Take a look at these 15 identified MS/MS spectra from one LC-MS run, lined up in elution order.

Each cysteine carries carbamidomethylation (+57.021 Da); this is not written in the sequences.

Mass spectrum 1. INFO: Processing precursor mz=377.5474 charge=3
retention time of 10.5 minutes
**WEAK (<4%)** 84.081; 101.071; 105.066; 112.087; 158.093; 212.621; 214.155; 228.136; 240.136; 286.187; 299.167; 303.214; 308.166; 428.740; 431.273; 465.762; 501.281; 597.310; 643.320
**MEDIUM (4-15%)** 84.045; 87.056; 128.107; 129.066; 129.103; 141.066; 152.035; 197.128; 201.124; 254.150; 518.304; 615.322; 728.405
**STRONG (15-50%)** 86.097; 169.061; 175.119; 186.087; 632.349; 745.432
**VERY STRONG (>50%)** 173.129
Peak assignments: 175.119 [y1], 303.214 [y2], 431.273 [y3], 518.304 [y4], 632.349 [y5], 745.432 [y6], 465.762 [y8^2], 201.124 [b2], 158.093 [y1-NH3], 286.187 [y2-NH3], 501.281 [y4-NH3], 615.322 [y5-NH3], 308.166 [y5-NH3^2], 728.405 [y6-NH3], 428.740 [y7-NH3^2], 240.136 [b3-H2O], 173.129 [a2], 186.087 [internal GQ], 228.136 [internal IN], 84.045 [Imm-Q-NH3], 84.081 [Imm-K-NH3], 86.097 [Imm-L/I], 87.056 [Imm-N], 101.071 [Imm-Q], 112.087 [Imm-R-NH3]
What it could be:
1. SIGQINSQKR 0.99
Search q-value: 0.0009
Protein match: Starvation-inducible DNA-binding protein (SAMN04488557_3005, A0A1I7NR74)
Order not fixed by the main ion series: S1-I2, G3-Q4

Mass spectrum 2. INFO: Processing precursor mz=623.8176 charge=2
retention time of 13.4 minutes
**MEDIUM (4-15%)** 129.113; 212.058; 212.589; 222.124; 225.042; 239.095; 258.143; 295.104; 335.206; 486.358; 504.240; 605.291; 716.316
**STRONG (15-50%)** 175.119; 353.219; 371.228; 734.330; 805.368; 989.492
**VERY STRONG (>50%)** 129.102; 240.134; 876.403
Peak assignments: 175.119 [y1], 504.240 [y4], 605.291 [y5], 734.330 [y6], 805.368 [y7], 876.403 [y8], 989.492 [y9], 258.143 [b2], 371.228 [b3], 716.316 [y6-H2O], 240.134 [b2-H2O], 353.219 [b3-H2O], 129.113 [Imm-R]
What it could be:
1. EKLAAETEAER 0.99
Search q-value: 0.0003
Protein match: ATP synthase subunit b (atpF, N0B6N8)
Order not fixed by the main ion series: E1-K2, E8-E10

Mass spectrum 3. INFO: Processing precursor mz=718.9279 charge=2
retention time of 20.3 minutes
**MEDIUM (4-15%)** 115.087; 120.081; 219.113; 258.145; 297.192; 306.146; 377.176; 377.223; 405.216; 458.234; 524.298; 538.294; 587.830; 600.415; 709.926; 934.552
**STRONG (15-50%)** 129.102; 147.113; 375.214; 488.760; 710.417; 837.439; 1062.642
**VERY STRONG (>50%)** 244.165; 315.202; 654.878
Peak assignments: 147.113 [y1], 600.415 [y5], 1062.642 [y9], 219.113 [b2], 375.214 [b3], 837.439 [b7], 129.102 [y1-H2O], 488.760 [b8-NH3^2], 538.294 [b9-NH3^2], 587.830 [b10-NH3^2], 709.926 [prec-H2O^2], 710.417 [prec-NH3^2], 120.081 [Imm-F]
What it could be:
1. AFRPLHDRVVVK 0.90
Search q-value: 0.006
Protein match: Co-chaperonin GroES (groES, N0BFQ5)
Order not fixed by the main ion series: A1-F2, P4-D7, R8-V11

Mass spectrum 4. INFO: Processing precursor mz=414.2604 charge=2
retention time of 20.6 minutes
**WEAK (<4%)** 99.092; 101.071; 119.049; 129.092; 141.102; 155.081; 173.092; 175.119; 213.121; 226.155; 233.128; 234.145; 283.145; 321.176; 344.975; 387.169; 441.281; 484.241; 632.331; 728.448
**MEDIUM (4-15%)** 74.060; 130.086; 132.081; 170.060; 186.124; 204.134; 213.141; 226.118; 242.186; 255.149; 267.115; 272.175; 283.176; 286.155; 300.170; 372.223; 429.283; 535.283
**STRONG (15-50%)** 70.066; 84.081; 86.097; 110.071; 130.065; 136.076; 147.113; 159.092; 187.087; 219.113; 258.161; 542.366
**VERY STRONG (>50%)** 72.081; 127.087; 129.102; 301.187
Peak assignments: 147.113 [y1], 204.134 [y2], 301.187 [y3], 429.283 [y4], 542.366 [y5], 728.448 [y6], 286.155 [b2], 129.102 [y1-H2O], 130.086 [y1-NH3], 186.124 [y2-H2O], 283.176 [y3-H2O], 258.161 [a2], 127.087 [internal PG-CO], 155.081 [internal PG], 226.155 [internal KP], 242.186 [internal LK], 272.175 [internal WL-CO], 300.170 [internal WL], 70.066 [Imm-P], 72.081 [Imm-V], 84.081 [Imm-K-NH3], 86.097 [Imm-L/I], 159.092 [Imm-W]
What it could be:
1. VWLKPGK 0.99
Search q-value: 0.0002
Order not fixed by the main ion series: none

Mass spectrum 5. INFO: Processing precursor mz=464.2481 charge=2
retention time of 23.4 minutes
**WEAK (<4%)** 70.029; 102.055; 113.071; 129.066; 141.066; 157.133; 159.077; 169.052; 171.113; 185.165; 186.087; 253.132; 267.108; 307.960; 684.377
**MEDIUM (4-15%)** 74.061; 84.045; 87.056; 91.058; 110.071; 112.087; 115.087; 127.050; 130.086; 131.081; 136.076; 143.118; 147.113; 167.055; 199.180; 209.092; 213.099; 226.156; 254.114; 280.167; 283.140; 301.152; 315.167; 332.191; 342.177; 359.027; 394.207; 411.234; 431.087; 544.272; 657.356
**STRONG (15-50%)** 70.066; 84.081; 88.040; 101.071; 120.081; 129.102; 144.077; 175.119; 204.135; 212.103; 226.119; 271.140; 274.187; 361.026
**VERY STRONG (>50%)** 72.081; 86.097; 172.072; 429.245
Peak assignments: 147.113 [y1], 204.135 [y2], 332.191 [y3], 429.245 [y4], 544.272 [y5], 657.356 [y6], 172.072 [b2], 271.140 [b3], 129.102 [y1-H2O], 130.086 [y1-NH3], 315.167 [y3-NH3], 411.234 [y4-H2O], 253.132 [b3-H2O], 254.114 [b3-NH3], 87.056 [a1], 144.077 [a2], 186.087 [internal QG], 226.119 [internal PQ], 283.140 [internal PQG], 70.066 [Imm-P], 72.081 [Imm-V], 84.045 [Imm-Q-NH3], 84.081 [Imm-K-NH3], 86.097 [Imm-L/I], 88.040 [Imm-D], 101.071 [Imm-Q]
What it could be:
1. NGVLDPQGK 0.99
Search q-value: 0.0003
Order not fixed by the main ion series: N1-G2

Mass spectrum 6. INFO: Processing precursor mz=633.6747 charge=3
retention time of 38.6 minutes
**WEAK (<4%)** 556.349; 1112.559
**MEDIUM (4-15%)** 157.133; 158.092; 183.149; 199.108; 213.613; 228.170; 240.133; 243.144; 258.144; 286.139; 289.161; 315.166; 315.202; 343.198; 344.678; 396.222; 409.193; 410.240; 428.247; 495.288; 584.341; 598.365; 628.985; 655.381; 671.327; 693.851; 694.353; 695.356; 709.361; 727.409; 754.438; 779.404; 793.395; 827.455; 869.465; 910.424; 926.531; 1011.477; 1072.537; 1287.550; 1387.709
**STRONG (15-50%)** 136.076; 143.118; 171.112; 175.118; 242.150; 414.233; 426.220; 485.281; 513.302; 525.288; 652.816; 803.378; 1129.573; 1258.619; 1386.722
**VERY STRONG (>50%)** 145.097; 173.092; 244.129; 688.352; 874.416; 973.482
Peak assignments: 175.118 [y1], 289.161 [y2], 426.220 [y3], 213.613 [y3^2], 525.288 [y4], 688.352 [y5], 344.678 [y5^2], 803.378 [y6], 874.416 [y7], 973.482 [y8], 1129.573 [y10], 1258.619 [y11], 173.092 [b2], 244.129 [b3], 343.198 [b4], 414.233 [b5], 513.302 [b6], 827.455 [b9], 926.531 [b10], 158.092 [y1-NH3], 409.193 [y3-NH3], 671.327 [y5-NH3], 396.222 [b5-H2O], 495.288 [b6-H2O], 145.097 [a2], 315.202 [a4], 143.118 [internal AV-CO], 171.112 [internal AV], 228.170 [internal VK], 240.133 [internal KE-H2O], 242.150 [internal AAV], 258.144 [internal KE], 286.139 [internal EGV], 315.166 [internal KEG], 428.247 [internal AVKE], 136.076 [Imm-Y]
What it could be:
1. TAAVAVKEGVVADYVHNR 0.99
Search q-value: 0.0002
Protein match: Elongation factor Ts (tsf, A0A1I7NFY4)
Order not fixed by the main ion series: T1-A2

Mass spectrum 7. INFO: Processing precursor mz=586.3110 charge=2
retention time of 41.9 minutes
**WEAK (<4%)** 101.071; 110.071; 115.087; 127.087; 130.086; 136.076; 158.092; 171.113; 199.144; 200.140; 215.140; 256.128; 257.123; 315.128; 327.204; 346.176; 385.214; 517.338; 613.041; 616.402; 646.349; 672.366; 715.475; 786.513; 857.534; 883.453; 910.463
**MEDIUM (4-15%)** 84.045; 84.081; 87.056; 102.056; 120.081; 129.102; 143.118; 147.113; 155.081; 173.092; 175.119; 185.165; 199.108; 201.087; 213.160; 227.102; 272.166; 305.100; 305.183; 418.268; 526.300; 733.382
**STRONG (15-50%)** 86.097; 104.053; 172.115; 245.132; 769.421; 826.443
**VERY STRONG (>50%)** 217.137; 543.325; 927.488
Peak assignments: 175.119 [y1], 543.325 [y5], 272.166 [y5^2], 672.366 [y6], 769.421 [y7], 385.214 [y7^2], 826.443 [y8], 927.488 [y9], 245.132 [b2], 346.176 [b3], 158.092 [y1-NH3], 526.300 [y5-NH3], 910.463 [y9-NH3], 217.137 [a2], 127.087 [internal GP-CO], 143.118 [internal GL-CO], 155.081 [internal GP], 171.113 [internal GL], 199.108 [internal PE-CO], 215.140 [internal IT], 227.102 [internal PE], 256.128 [internal TGP], 84.045 [Imm-E-H2O], 86.097 [Imm-L/I], 102.056 [Imm-E], 104.053 [Imm-M]
What it could be:
1. MITGPEPGLTR 0.99
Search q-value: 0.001
Order not fixed by the main ion series: M1-I2, P7-T10

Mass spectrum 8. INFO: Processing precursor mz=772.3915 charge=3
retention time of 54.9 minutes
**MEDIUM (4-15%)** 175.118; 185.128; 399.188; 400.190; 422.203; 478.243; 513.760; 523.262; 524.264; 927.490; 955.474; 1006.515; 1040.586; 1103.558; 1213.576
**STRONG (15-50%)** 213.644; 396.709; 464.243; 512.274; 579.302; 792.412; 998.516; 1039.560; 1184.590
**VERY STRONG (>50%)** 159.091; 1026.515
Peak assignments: 422.203 [y4], 1006.515 [y10], 579.302 [b5], 792.412 [b7], 396.709 [b7^2], 955.474 [b8], 478.243 [b8^2], 1026.515 [b9], 513.760 [b9^2], 998.516 [a9], 185.128 [internal IA], 399.188 [internal PTAE], 512.274 [internal PTAEI], 159.091 [Imm-W]
What it could be:
1. HIRGDVNYAWPTAEIAVM[Oxidation]GAK 0.90
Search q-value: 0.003
Order not fixed by the main ion series: H1-D5, V6-N7, W10-P11, T12-V17, M18-K21

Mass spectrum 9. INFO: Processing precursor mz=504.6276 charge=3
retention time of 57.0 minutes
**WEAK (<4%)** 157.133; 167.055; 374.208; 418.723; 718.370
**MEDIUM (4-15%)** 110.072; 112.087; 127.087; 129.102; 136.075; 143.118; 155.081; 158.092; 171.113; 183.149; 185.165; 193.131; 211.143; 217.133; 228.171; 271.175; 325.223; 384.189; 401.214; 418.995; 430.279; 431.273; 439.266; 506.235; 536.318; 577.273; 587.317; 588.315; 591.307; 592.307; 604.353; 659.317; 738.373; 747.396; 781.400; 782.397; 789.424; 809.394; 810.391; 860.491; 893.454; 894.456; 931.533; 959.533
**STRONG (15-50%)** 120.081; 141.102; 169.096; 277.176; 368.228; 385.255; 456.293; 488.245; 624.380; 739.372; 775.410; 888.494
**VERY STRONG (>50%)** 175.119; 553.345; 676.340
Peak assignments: 175.119 [y1], 385.255 [y3], 193.131 [y3^2], 456.293 [y4], 553.345 [y5], 277.176 [y5^2], 624.380 [y6], 171.113 [b2], 676.340 [b6], 775.410 [b7], 888.494 [b8], 959.533 [b9], 158.092 [y1-NH3], 271.175 [y2-NH3], 368.228 [y3-NH3], 439.266 [y4-NH3], 536.318 [y5-NH3], 659.317 [b6-NH3], 143.118 [a2], 931.533 [a9], 141.102 [internal AP-CO], 169.096 [internal AP], 183.149 [internal PL-CO], 211.143 [internal PL], 506.235 [internal SRFD], 112.087 [Imm-R-NH3], 120.081 [Imm-F]
What it could be:
1. VASRFDVLAPAPLR 0.99
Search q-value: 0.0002
Protein match: phosphoenolpyruvate--protein phosphotransferase (SAMN04488557_3643, A0A1I7NUA9)
Order not fixed by the main ion series: V1-A2, S3-D6, P12-L13
Probable second peptide in the scan: AGTFRFELVSPER (3+), giving 401.214 [y3], 488.245 [y4], 587.317 [y5], 809.394 [b7]

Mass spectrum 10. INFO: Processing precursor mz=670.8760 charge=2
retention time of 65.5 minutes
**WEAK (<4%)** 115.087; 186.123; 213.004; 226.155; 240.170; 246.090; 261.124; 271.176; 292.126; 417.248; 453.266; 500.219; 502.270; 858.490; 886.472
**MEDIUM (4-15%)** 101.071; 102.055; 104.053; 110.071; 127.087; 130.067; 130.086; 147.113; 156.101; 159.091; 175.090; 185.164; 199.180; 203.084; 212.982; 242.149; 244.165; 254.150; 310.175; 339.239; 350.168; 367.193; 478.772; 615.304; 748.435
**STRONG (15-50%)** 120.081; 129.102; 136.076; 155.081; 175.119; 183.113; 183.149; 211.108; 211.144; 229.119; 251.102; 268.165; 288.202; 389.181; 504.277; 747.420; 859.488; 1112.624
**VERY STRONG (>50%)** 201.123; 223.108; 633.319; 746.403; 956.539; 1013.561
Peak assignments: 175.119 [y1], 288.202 [y2], 417.248 [y3], 504.277 [y4], 633.319 [y5], 746.403 [y6], 859.488 [y7], 956.539 [y8], 478.772 [y8^2], 1013.561 [y9], 1112.624 [y10], 229.119 [b2], 271.176 [y2-NH3], 615.304 [y5-H2O], 211.108 [b2-H2O], 310.175 [b3-H2O], 367.193 [b4-H2O], 102.055 [a1], 201.123 [a2], 127.087 [internal GP-CO], 155.081 [internal GP], 183.149 [internal PL-CO], 211.144 [internal PL], 254.150 [internal VGP], 268.165 [internal GPL]
What it could be:
1. EVVGPLIESEIR 0.99
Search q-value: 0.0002
Order not fixed by the main ion series: E1-V2

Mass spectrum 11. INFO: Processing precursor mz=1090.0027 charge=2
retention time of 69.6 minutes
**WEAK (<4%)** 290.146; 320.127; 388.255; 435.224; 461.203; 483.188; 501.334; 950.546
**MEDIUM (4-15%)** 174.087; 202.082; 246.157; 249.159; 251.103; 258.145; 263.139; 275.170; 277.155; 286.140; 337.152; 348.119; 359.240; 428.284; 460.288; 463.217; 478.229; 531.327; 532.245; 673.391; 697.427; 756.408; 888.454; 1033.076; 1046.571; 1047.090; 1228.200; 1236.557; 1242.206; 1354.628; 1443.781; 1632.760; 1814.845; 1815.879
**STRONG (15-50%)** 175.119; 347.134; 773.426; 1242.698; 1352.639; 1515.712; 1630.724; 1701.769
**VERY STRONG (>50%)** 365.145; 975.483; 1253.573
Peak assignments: 175.119 [y1], 246.157 [y2], 359.240 [y3], 460.288 [y4], 531.327 [y5], 773.426 [y7], 888.454 [y8], 975.483 [y9], 1253.573 [y11], 1352.639 [y12], 1515.712 [y13], 1630.724 [y14], 1701.769 [y15], 1814.845 [y16], 202.082 [b2], 365.145 [b3], 478.229 [b4], 1236.557 [y11-NH3], 347.134 [b3-H2O], 348.119 [b3-NH3], 461.203 [b4-NH3], 532.245 [b5-NH3], 174.087 [a2], 337.152 [a3], 249.159 [internal YL-CO], 251.103 [internal SY], 263.139 [internal YV], 277.155 [internal YL], 435.224 [internal SYLA], 463.217 [internal YLAD]
What it could be:
1. NSYLADYVYDSDNQATLAR 0.99
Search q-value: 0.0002
Protein match: Zinc protease (SAMN04488557_2613, A0A1I7NLN6)
Order not fixed by the main ion series: N1-S2, Y9-D10, N13-Q14

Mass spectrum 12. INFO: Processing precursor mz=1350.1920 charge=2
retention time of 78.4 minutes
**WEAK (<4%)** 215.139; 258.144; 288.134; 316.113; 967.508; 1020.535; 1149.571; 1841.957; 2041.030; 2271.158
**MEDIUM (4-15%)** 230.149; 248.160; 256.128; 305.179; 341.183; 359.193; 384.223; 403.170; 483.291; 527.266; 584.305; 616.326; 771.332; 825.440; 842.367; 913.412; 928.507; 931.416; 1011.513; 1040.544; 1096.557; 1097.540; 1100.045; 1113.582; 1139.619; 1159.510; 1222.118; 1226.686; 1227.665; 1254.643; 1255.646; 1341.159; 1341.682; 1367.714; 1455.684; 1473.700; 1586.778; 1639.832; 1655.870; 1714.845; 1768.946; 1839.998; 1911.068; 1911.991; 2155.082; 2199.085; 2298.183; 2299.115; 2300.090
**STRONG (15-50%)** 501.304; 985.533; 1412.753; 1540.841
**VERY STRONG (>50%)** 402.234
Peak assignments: 248.160 [y2], 305.179 [y3], 402.234 [y4], 501.304 [y5], 616.326 [y6], 1839.998 [y17], 1911.068 [y18], 1020.535 [y19^2], 2155.082 [y20], 258.144 [b3], 359.193 [b4], 2199.085 [b20], 1100.045 [b20^2], 2298.183 [b21], 1149.571 [b21^2], 384.223 [y4-H2O], 483.291 [y5-H2O], 341.183 [b4-H2O], 527.266 [b5-H2O], 771.332 [b7-H2O], 842.367 [b8-H2O], 230.149 [a3], 1341.159 [prec-H2O^2], 1341.682 [prec-NH3^2], 215.139 [internal IT], 256.128 [internal PGT], 288.134 [internal TW], 316.113 [internal DEA]
What it could be:
1. SGITWDEASLDKWLQGPAKDVPGTK 0.90
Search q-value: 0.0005
Protein match: Cytochrome c (SAMN04488557_3871, A0A1I7NVY4)
Order not fixed by the main ion series: S1-I3, S9-K19, T24-K25

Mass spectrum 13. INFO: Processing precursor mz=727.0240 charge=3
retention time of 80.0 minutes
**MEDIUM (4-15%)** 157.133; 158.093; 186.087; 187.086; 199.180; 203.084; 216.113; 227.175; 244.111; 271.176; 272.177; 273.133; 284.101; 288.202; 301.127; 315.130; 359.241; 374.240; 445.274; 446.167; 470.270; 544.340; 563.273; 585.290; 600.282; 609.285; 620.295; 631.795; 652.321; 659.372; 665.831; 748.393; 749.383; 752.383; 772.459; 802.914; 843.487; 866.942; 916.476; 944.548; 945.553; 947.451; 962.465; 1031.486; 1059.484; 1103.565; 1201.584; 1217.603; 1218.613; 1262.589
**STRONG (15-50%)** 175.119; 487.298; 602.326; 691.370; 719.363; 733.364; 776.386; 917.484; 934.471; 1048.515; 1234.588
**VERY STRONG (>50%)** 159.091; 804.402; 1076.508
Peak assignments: 175.119 [y1], 288.202 [y2], 359.241 [y3], 487.298 [y4], 602.326 [y5], 733.364 [y6], 804.402 [y7], 917.484 [y8], 1103.565 [y9], 1217.603 [y10], 563.273 [b5], 620.295 [b6], 719.363 [b7], 776.386 [b8], 962.465 [b9], 1076.508 [b10], 1262.589 [b11], 631.795 [b11^2], 158.093 [y1-NH3], 271.176 [y2-NH3], 470.270 [y4-NH3], 273.133 [b5-H2O^2], 1059.484 [b10-NH3], 691.370 [a7], 748.393 [a8], 934.471 [a9], 1048.515 [a10], 1234.588 [a11], 186.087 [internal GAG], 203.084 [internal AM], 301.127 [internal WN], 315.130 [internal DQA], 446.167 [internal AMDQ], 159.091 [Imm-W], 1218.613 [y10 M+1]
What it could be:
1. RFMGAGVGWNWIAMDQAIR 0.90
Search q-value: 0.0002
Protein match: 3-oxoacyl-[acyl-carrier-protein] synthase 1 (SAMN04488557_3439, A0A1I7NTR8)
Order not fixed by the main ion series: R1-A5

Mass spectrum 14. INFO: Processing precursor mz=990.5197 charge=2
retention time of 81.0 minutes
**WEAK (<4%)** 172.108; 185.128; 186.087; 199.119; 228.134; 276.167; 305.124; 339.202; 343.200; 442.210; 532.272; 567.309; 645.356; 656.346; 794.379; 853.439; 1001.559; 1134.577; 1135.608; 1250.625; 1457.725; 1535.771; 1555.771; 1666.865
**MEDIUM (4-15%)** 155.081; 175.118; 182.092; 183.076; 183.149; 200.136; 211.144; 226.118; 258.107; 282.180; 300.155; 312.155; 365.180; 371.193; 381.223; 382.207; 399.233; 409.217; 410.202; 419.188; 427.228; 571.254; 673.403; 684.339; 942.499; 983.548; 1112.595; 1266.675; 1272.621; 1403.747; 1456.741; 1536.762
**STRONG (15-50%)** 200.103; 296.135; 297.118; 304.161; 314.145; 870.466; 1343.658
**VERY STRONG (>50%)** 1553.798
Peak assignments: 175.118 [y1], 304.161 [y2], 419.188 [y3], 532.272 [y4], 645.356 [y5], 870.466 [y7], 983.548 [y8], 1112.595 [y9], 1272.621 [y10], 1343.658 [y11], 1456.741 [y12], 1553.798 [y13], 1666.865 [y14], 200.103 [b2], 314.145 [b3], 427.228 [b4], 853.439 [y7-NH3], 1535.771 [y13-H2O], 1536.762 [y13-NH3], 182.092 [b2-H2O], 183.076 [b2-NH3], 296.135 [b3-H2O], 297.118 [b3-NH3], 409.217 [b4-H2O], 410.202 [b4-NH3], 172.108 [a2], 399.233 [a4], 183.149 [internal IP-CO], 185.128 [internal IA], 186.087 [internal AN], 211.144 [internal IP], 226.118 [internal PQ], 228.134 [internal NI], 282.180 [internal PIA], 339.202 [internal IPQ], 442.210 [internal PIAC], 567.309 [internal PQLID], 571.254 [internal PIACE], 684.339 [internal PIACEI]
What it could be:
1. QANIPIACEIPQLIDER 0.99
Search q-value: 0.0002
Order not fixed by the main ion series: Q1-A2, P11-Q12

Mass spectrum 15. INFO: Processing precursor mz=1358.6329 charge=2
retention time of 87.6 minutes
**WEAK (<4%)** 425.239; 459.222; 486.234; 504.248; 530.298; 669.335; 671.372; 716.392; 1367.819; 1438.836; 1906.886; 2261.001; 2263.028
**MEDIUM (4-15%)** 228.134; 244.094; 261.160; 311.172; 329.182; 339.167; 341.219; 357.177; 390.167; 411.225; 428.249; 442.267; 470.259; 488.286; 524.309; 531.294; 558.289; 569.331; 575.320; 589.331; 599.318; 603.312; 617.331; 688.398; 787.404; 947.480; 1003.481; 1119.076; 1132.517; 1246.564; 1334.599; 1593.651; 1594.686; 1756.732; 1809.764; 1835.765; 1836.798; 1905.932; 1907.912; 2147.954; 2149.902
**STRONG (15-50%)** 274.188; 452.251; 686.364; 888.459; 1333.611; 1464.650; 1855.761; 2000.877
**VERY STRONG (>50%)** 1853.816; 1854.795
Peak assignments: 274.188 [y2], 686.364 [y5], 787.404 [y6], 888.459 [y7], 1003.481 [y8], 1132.517 [y9], 1246.564 [y10], 1756.732 [y14], 1853.816 [y15], 2000.877 [y16], 2147.954 [y17], 2261.001 [y18], 569.331 [b6], 716.392 [b7], 669.335 [y5-NH3], 1835.765 [y15-H2O], 1836.798 [y15-NH3], 688.398 [a7], 228.134 [internal GGL], 244.094 [internal NE], 261.160 [internal LF], 341.219 [internal GGLL], 357.177 [internal EGGL], 486.234 [internal TTPW]
What it could be:
1. VEGGLLFFPFDM[Oxidation]TNEDTTPWEVR 0.99
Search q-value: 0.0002
Order not fixed by the main ion series: V1-L5, F10-T13, P19-E21, V22-R23

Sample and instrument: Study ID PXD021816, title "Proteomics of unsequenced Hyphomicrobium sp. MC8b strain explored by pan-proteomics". Sample from Hyphomicrobium sp. MC8b. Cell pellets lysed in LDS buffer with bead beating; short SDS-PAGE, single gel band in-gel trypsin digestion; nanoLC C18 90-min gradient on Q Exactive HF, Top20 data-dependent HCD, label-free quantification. Experimental condition: strain: MC8b; material: cells; medium: mineral minimal medium; time: exponential phase; genome: PRJEB40967. Protease used: trypsin. Tandem mass spectra were obtained on Q Exactive HF.